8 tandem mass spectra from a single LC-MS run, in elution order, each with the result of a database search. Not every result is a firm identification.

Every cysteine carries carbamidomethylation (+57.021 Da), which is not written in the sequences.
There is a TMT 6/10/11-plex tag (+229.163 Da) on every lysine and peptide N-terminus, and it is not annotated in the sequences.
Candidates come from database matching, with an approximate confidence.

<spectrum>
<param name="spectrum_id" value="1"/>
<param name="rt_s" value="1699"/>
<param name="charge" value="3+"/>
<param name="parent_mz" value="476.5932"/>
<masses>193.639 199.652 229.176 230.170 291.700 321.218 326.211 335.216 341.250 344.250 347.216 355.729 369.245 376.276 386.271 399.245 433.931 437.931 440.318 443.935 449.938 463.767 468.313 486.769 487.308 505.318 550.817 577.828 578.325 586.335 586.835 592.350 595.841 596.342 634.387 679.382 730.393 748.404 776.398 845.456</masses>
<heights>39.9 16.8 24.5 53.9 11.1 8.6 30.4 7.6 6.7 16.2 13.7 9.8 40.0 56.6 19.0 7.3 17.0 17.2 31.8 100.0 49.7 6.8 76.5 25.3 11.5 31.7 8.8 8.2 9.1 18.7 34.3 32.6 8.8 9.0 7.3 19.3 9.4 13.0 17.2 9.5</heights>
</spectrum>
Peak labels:
m/z 376.28: y1
m/z 505.32: y2
m/z 592.35: y3
m/z 679.38: y4
m/z 386.27: b1
m/z 193.64: b1(2+)
m/z 291.70: b3(2+)
m/z 487.31: y2-H2O
m/z 748.40: y5-H3PO4
m/z 845.46: y6-H3PO4
m/z 468.31: b2-NH3
m/z 326.21: b4-H3PO4(2+)
m/z 443.94: precursor-H3PO4(3+)
m/z 230.17: whole tag
Proposed sequence: RVPS[Phospho]SSEK
Assignment confidence: strong, 95%
Formula: C52[13C]8H105N14[15N]2O21P
Source protein: Uncharacterized protein (PF3D7_0932000, C0H583)
Measured neutral mass: 1426.758 Da

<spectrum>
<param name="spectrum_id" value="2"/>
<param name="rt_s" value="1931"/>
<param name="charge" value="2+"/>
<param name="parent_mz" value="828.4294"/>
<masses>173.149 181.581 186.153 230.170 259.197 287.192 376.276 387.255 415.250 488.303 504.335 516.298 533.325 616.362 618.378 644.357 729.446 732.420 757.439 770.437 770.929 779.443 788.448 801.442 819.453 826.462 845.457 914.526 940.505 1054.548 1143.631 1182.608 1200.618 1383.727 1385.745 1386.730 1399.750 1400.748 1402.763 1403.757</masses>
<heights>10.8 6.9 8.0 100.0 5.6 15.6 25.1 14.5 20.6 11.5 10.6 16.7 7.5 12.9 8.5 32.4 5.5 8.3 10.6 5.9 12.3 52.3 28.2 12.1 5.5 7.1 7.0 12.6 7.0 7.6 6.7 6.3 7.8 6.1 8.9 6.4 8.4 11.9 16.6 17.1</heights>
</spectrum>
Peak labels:
m/z 376.28: y1
m/z 504.34: y2
m/z 618.38: y3
m/z 732.42: y4
m/z 287.19: b1
m/z 415.25: b2
m/z 516.30: b3
m/z 644.36: b4
m/z 757.44: b5
m/z 801.44: y5-H3PO4
m/z 914.53: y6-H3PO4
m/z 1143.63: y8-H3PO4
m/z 826.46: b6-H3PO4
m/z 940.51: b7-H3PO4
m/z 1054.55: b8-H3PO4
m/z 1182.61: b9-H3PO4
m/z 259.20: a1
m/z 387.26: a2
m/z 488.30: a3
m/z 616.36: a4
m/z 729.45: a5
m/z 779.44: precursor-H3PO4(2+)
m/z 230.17: whole tag
Proposed sequence: GQTQLS[Phospho]NNQK
Assignment confidence: very strong, 99%
Formula: C60[13C]8H117N18[15N]2O25P
Source protein: Zinc finger protein, putative (PF3D7_0818100, Q8IB16)
Measured neutral mass: 1654.844 Da

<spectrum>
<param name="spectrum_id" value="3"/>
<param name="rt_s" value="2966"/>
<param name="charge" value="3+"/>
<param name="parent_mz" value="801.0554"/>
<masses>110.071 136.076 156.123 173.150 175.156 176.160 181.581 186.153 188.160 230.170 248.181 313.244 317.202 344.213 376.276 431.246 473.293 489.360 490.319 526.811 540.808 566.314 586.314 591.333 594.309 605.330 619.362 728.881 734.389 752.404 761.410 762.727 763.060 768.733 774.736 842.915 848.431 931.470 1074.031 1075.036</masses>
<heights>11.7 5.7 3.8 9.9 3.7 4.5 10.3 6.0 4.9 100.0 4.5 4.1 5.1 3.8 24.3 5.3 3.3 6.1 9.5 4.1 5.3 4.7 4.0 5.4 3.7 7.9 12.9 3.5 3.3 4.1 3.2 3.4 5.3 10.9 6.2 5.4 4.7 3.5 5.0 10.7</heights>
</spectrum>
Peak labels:
m/z 376.28: y1
m/z 490.32: y2
m/z 619.36: y3
m/z 734.39: y4
m/z 848.43: y5
m/z 317.20: b1
m/z 431.25: b2
m/z 594.31: b3
m/z 540.81: b5(2+)
m/z 605.33: b6(2+)
m/z 473.29: y2-NH3
m/z 931.47: y6-H3PO4
m/z 842.92: b10-H3PO4(2+)
m/z 566.31: a3
m/z 136.08: imm(Y)
m/z 230.17: whole tag
Proposed sequence: SNYKEEYT[Phospho]NDENK
Assignment confidence: strong, 95%
Formula: C92[13C]12H161N21[15N]3O38P
Source protein: Serine/threonine protein kinase VPS15, putative (PF3D7_0823000, Q8IB64)
Measured neutral mass: 2400.144 Da

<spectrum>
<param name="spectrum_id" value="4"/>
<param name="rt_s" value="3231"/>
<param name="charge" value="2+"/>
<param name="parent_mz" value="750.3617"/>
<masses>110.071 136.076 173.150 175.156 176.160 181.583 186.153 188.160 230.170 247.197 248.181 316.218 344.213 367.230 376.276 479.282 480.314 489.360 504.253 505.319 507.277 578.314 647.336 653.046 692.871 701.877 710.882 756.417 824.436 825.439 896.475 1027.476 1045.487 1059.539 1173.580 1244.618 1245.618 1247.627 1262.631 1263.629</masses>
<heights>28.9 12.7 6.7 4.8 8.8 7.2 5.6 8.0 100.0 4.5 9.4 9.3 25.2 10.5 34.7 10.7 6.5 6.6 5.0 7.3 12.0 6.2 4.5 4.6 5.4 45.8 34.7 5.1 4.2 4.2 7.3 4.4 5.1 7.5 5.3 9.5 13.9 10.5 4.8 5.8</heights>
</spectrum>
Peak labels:
m/z 376.28: y1
m/z 505.32: y2
m/z 344.21: b1
m/z 507.28: b2
m/z 578.31: b3
m/z 824.44: y5-H3PO4
m/z 647.34: b4-H3PO4
m/z 316.22: a1
m/z 479.28: a2
m/z 136.08: imm(Y)
m/z 230.17: whole tag
m/z 825.44: y5-H3PO4 13C
Proposed sequence: NYAS[Phospho]SYEK
Assignment confidence: moderate, 80%
Other candidates: NYASS[Phospho]YEK - very weak, 15%
Too few site-determining ions to place the modification firmly.
Source protein: SNF2 helicase, putative (PF3D7_0624600, C6KT82)
Measured neutral mass: 1498.709 Da

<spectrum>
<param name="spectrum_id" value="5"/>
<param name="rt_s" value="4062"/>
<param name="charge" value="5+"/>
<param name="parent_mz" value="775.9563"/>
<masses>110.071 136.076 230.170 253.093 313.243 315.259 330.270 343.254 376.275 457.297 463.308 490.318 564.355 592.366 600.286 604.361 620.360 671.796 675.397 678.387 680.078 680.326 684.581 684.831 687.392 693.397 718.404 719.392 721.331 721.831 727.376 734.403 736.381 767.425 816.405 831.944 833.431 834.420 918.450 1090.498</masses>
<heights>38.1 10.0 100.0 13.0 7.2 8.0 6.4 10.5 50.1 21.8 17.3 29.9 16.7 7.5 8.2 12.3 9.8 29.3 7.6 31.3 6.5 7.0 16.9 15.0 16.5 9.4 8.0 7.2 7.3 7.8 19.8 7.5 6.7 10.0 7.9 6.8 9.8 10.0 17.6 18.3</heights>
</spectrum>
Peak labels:
m/z 376.28: y1
m/z 490.32: y2
m/z 604.36: y3
m/z 718.40: y4
m/z 833.43: y5
m/z 343.25: b1
m/z 457.30: b2
m/z 620.36: b3
m/z 734.40: b4
m/z 816.41: y5-NH3
m/z 918.45: b6-H3PO4
m/z 1090.50: b8-H3PO4
m/z 671.80: b10-H3PO4(2+)
m/z 721.33: b11-H3PO4(2+)
m/z 315.26: a1
m/z 592.37: a3
m/z 253.09: internal DH
m/z 110.07: imm(H)
m/z 136.08: imm(Y)
m/z 230.17: whole tag
m/z 721.83: b11-H3PO4(2+) 13C
Proposed sequence: INYNS[Phospho]DGDHDVVQHKYSS[Phospho]HDIDNNNK
Assignment confidence: weak, 45%
Other candidates: INYNS[Phospho]DGDHDVVQHKYS[Phospho]SHDIDNNNK - weak, 40%; INYNS[Phospho]DGDHDVVQHKY[Phospho]SSHDIDNNNK - very weak, 15%
Too few site-determining ions to place the modification firmly.
Source protein: Uncharacterized protein (PF3D7_0726400, C0H4P4)
Measured neutral mass: 3874.745 Da

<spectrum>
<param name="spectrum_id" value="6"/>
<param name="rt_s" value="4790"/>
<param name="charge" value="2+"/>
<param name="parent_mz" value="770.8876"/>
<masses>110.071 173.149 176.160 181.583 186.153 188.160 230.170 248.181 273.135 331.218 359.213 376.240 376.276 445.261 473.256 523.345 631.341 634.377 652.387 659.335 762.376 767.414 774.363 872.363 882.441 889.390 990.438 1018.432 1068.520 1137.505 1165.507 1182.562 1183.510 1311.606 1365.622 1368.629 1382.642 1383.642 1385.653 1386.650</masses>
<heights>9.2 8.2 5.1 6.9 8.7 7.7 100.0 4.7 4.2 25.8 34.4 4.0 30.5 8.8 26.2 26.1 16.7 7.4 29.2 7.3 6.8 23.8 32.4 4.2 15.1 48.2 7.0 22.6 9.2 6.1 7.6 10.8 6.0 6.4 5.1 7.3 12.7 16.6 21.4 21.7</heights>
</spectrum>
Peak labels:
m/z 376.28: y1
m/z 523.35: y2
m/z 652.39: y3
m/z 767.41: y4
m/z 882.44: y5
m/z 1068.52: y6
m/z 1182.56: y7
m/z 359.21: b1
m/z 473.26: b2
m/z 659.34: b3
m/z 774.36: b4
m/z 889.39: b5
m/z 1018.43: b6
m/z 1165.51: b7
m/z 634.38: y3-H2O
m/z 872.36: b5-NH3
m/z 331.22: a1
m/z 445.26: a2
m/z 631.34: a3
m/z 990.44: a6
m/z 1137.51: a7
m/z 762.38: precursor-NH3(2+)
m/z 230.17: whole tag
Proposed sequence: ENWDDEFK
Assignment confidence: very strong, 99%
Formula: C64[13C]8H103N13[15N]2O22
Source protein: Phosphoethanolamine N-methyltransferase (PMT, Q8IDQ9)
Measured neutral mass: 1539.761 Da

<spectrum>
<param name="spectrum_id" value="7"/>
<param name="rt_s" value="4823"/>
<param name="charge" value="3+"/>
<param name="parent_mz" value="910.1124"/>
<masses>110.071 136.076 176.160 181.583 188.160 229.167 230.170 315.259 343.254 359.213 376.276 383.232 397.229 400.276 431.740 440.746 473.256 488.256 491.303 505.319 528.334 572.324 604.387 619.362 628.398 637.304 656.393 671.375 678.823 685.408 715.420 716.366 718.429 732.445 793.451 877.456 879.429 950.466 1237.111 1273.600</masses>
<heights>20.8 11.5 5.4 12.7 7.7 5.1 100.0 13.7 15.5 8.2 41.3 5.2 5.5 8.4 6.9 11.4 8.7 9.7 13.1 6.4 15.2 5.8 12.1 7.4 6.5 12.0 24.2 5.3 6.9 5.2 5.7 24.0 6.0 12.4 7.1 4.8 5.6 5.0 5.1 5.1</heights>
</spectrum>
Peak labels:
m/z 376.28: y1
m/z 491.30: y2
m/z 604.39: y3
m/z 732.45: y4
m/z 400.28: b2
m/z 528.33: b3
m/z 656.39: b4
m/z 793.45: b5
m/z 397.23: b5(2+)
m/z 440.75: b6(2+)
m/z 1273.60: b9
m/z 637.30: b9(2+)
m/z 715.42: y4-NH3
m/z 431.74: b6-H2O(2+)
m/z 678.82: b10-H3PO4(2+)
m/z 628.40: a4
m/z 877.46: precursor-H3PO4(3+)
m/z 110.07: imm(H)
m/z 136.08: imm(Y)
m/z 230.17: whole tag
Proposed sequence: GIQQHSYDDT[Phospho]VSENIQLDK
Assignment confidence: strong, 85%
Other candidates: GIQQHSYDDTVS[Phospho]ENIQLDK - very weak, 15%
Too few site-determining ions to place the modification firmly.
Formula: C108[13C]8H185N28[15N]2O43P
Source protein: GTPase-activating protein, putative (PF3D7_1473100, Q8IKA7)
Measured neutral mass: 2727.315 Da

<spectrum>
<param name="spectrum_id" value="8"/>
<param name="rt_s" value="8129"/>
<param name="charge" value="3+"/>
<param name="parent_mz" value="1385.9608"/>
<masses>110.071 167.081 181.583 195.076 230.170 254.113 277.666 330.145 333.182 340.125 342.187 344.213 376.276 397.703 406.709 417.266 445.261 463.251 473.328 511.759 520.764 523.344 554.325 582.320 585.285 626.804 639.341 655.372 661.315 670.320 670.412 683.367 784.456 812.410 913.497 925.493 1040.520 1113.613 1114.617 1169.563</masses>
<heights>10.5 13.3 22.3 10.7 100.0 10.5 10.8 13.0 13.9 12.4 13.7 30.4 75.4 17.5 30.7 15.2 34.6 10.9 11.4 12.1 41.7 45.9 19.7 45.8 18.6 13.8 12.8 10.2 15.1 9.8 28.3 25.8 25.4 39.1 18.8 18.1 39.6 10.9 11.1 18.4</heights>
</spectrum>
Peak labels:
m/z 376.28: y1
m/z 523.34: y2
m/z 670.41: y3
m/z 784.46: y4
m/z 913.50: y5
m/z 1113.61: y7
m/z 344.21: b1
m/z 445.26: b2
m/z 582.32: b3
m/z 683.37: b4
m/z 342.19: b4(2+)
m/z 812.41: b5
m/z 406.71: b5(2+)
m/z 925.49: b6
m/z 463.25: b6(2+)
m/z 1040.52: b7
m/z 520.76: b7(2+)
m/z 1169.56: b8
m/z 585.29: b8(2+)
m/z 333.18: b4-H2O(2+)
m/z 397.70: b5-H2O(2+)
m/z 511.76: b7-H2O(2+)
m/z 626.80: b9-H3PO4(2+)
m/z 670.32: b10-H3PO4(2+)
m/z 417.27: a2
m/z 554.33: a3
m/z 655.37: a4
m/z 110.07: imm(H)
m/z 230.17: whole tag
m/z 1114.62: y7 13C
Proposed sequence: NTHTELDET[Phospho]SIQNNLDSPYDDDSESLENFFK
Assignment confidence: moderate, 75%
Other candidates: NTHTELDETS[Phospho]IQNNLDSPYDDDSESLENFFK - very weak, 15%; NTHTELDETSIQNNLDS[Phospho]PYDDDSESLENFFK - very weak, 5%
Too few site-determining ions to place the modification firmly.
Source protein: Nucleolar complex protein 2, putative (PF3D7_1340300, Q8IDT3)
Measured neutral mass: 4154.861 Da

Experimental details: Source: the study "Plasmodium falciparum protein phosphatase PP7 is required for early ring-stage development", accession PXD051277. Sampled organism(s): Plasmodium falciparum 3D7. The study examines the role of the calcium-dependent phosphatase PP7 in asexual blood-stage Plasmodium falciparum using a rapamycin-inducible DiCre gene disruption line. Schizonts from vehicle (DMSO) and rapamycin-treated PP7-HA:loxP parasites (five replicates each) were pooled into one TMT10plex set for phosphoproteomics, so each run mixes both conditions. Conditions of this sample: strain: 3D7 DiCre PP7-HA:loxP; material: schizonts (saponin-lysed parasite pellet); medium: RPMI 1640 with Albumax II in human erythrocytes; extract: SMOAC phosphopeptide enrichment, basic reversed-phase fractionation; tmt channels: vehicle (DMSO) vs rapamycin-induced PP7 disruption, 5 each; fraction: fraction 4. The peptides come from proteins digested with trypsin. Spectra were recorded on Orbitrap Eclipse using HCD fragmentation.